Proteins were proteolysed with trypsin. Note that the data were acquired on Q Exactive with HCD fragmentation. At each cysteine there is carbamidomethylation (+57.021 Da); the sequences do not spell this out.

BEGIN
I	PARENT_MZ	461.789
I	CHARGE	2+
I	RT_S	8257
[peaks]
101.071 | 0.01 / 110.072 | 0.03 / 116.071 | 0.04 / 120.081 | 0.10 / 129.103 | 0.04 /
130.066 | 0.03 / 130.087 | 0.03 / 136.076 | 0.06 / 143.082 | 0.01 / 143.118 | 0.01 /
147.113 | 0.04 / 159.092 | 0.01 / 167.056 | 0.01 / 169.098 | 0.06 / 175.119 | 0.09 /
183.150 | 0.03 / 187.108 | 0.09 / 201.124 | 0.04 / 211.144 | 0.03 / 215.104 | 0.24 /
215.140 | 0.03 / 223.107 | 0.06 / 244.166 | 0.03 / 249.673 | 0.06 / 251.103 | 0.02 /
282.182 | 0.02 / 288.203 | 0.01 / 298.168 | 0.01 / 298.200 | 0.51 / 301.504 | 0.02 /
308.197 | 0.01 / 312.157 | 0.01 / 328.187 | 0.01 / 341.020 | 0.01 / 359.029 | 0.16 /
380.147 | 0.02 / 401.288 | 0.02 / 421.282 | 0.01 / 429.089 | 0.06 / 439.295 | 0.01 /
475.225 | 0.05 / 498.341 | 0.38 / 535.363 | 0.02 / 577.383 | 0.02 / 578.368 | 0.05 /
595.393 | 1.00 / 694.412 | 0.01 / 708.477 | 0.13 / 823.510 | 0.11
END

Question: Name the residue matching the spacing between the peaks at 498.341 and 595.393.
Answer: The gap amounts to 97.052; the matching residue is proline (P) at residue mass 97.053.

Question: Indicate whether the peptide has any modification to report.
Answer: No, nothing to report.

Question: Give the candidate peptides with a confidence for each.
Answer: VDIPPLLR [confident]

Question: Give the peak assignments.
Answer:
175.119  y1 +R
288.203  y2 +L
401.288  y3 +L
498.341  y4 +P
249.673  y4(2+)
595.393  y5 +P
298.200  y5(2+)
708.477  y6 +I
823.510  y7 +D
215.104  b2 +VD
328.187  b3 +I
578.368  y5-NH3
187.108  a2
183.150  internal IP-CO
211.144  internal IP
308.197  internal IPP
421.282  internal IPPL